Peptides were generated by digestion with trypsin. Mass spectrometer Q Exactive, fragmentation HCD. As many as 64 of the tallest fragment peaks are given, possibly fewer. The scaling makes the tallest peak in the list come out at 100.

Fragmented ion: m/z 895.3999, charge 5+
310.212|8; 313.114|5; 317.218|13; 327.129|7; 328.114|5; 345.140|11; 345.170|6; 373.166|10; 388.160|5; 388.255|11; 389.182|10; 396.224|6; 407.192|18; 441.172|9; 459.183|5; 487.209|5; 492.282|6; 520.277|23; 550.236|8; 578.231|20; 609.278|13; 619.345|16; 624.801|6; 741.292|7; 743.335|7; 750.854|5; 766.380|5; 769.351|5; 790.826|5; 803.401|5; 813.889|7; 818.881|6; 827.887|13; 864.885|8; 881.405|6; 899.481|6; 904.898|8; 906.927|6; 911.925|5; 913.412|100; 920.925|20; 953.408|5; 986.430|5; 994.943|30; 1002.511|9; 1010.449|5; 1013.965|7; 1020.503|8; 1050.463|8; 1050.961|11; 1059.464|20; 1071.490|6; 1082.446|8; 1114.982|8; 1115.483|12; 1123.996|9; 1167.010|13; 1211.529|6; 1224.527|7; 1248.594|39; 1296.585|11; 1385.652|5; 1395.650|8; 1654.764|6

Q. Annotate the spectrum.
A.
| m/z | ion |
|---|---|
| 317.218 | y3 |
| 327.129 | PND internal |
| 345.140 | SQE internal |
| 345.170 | WW-CO internal |
| 373.166 | WW internal |
| 388.160 | WNS internal |
| 388.255 | y4 |
| 389.182 | b3-H2O |
| 407.192 | b3 |
| 441.172 | PNDN internal |
| 459.183 | NSQE internal |
| 487.209 | WWN internal |
| 492.282 | a4 |
| 520.277 | b4 |
| 578.231 | PNDNH internal |
| 609.278 | y16^3+ |
| 619.345 | b5 |
| 624.801 | y11^2+ |
| 743.335 | b18^3+ |
| 766.380 | b6 |
| 769.351 | b13-H2O^2+ |
| 818.881 | b14-H2O^2+ |
| 827.887 | b14^2+ |
| 864.885 | y15^2+ |
| 881.405 | b7 |
| 904.898 | y16-NH3^2+ |
| 911.925 | b15-H2O^2+ |
| 913.412 | y16^2+ |
| 920.925 | b15^2+ |
| 986.430 | y17-NH3^2+ |
| 994.943 | y17^2+ |
| 1010.449 | b8 |
| 1013.965 | b16^2+ |
| 1020.503 | y9 |
| 1050.463 | y18-H2O^2+ |
| 1050.961 | y18-NH3^2+ |
| 1059.464 | y18^2+ |
| 1114.982 | y19-NH3^2+ |
| 1115.483 | y19-NH3^2+ M+1 |
| 1167.010 | y20^2+ |
| 1211.529 | b10 |
| 1248.594 | y11 |
| 1385.652 | y12 |
| 1654.764 | b14 |

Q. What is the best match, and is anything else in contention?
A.
* DKYIVM(ox)DENSKDTVWWNSQEYPNDNHPMSEETWAAVK [99%]

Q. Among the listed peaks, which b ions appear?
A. b3, b4, b5, b6, b7, b8, b10, b14, b15, b16 and b18.

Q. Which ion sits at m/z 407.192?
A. At m/z 407.192 the ion is b3, which denotes the first 3 residues (DKY), charge 1+.

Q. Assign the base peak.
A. You are looking at y16^2+ at m/z 913.412, which corresponds to the last 16 residues (PNDNHPMSEETWAAVK), charge 2+.